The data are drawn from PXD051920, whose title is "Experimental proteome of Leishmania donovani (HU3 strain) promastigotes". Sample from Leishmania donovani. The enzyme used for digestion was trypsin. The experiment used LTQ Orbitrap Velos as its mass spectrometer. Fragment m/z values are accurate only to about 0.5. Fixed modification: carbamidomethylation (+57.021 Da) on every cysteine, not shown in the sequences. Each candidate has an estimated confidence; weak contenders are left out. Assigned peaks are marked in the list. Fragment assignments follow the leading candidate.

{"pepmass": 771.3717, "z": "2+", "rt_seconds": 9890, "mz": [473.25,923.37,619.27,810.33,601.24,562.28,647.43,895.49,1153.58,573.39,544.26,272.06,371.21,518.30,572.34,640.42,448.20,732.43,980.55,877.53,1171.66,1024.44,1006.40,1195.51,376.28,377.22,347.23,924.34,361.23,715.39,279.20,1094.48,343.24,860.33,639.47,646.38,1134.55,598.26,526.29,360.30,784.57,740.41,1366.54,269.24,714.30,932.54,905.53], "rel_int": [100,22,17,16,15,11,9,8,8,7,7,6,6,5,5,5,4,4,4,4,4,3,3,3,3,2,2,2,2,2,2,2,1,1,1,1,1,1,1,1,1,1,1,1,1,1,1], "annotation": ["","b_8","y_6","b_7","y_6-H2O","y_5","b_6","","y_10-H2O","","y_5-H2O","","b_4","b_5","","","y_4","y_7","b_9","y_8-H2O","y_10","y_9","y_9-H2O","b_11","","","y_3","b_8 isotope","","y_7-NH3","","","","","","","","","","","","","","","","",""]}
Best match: (ac)-SAAVFEYLGNTGDR
Confidence: 99%
Lower-ranked matches: none
Molecular formula: C67H100N18O24; Backbone bonds with an ion: 8 of 13; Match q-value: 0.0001; Species: Leishmania donovani; Neutral mass: 1540.729 Da; Order not fixed by the main ion series: S1-V4, G12-R14